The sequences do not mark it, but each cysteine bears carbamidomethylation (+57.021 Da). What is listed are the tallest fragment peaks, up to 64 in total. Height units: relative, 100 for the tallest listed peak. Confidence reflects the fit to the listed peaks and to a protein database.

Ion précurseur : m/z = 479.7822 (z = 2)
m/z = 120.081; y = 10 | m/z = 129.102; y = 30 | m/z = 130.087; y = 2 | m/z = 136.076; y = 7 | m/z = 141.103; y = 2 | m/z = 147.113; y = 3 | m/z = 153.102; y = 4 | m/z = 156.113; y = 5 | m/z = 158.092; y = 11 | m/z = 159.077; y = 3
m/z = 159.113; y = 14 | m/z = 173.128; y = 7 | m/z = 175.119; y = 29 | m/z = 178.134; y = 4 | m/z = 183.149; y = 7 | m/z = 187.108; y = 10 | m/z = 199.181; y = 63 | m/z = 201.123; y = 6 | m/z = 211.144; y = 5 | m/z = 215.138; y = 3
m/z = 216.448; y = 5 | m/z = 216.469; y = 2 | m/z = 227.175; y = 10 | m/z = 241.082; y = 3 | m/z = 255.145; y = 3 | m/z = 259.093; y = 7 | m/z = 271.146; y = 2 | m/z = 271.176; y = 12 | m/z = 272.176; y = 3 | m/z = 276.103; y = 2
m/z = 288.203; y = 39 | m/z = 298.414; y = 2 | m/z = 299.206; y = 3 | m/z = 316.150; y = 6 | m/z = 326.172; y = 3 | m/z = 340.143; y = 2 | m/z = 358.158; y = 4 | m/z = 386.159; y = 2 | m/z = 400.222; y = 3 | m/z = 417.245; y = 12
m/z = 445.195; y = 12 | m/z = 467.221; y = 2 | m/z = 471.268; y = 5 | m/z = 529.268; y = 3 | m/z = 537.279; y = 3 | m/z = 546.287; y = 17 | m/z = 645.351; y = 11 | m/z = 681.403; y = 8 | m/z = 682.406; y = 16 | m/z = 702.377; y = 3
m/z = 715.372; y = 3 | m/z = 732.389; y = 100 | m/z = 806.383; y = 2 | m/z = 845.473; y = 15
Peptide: LLSDIELR
How sure: 99%
Error: +0.4 ppm; Matched intensity: 62%; Cleavages seen: 6 of 7; Source protein: DUF4132 domain-containing protein (PMI0561, B4ESQ1); Taxon: Proteus mirabilis; Neutral mass: 957.550 Da; Order not fixed by the main ion series: D4-I5
Peak labels: {"y1": 175.119, "y2": 288.203, "y3": 417.245, "y5": 645.351, "y6": 732.389, "y7": 845.473, "b2": 227.175, "y1-17": 158.092, "y2-17": 271.176, "y3-17": 400.222, "a2": 199.181, "parent-17(2+)": 471.268, "internal-LS-28": 173.128, "internal-LS": 201.123, "internal-LSD": 316.150, "internal-DIE": 358.158, "internal-SDIE": 445.195}

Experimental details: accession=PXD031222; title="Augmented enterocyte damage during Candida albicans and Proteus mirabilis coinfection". Species listed for the study: Candida albicans and Proteus mirabilis HI4320. The sample: strain: HI4320; medium: KBM cell culture medium; treatment: none (unconditioned medium); time: 5 h. Proteolytic enzyme: trypsin. Acquisition instrument: Q Exactive HF.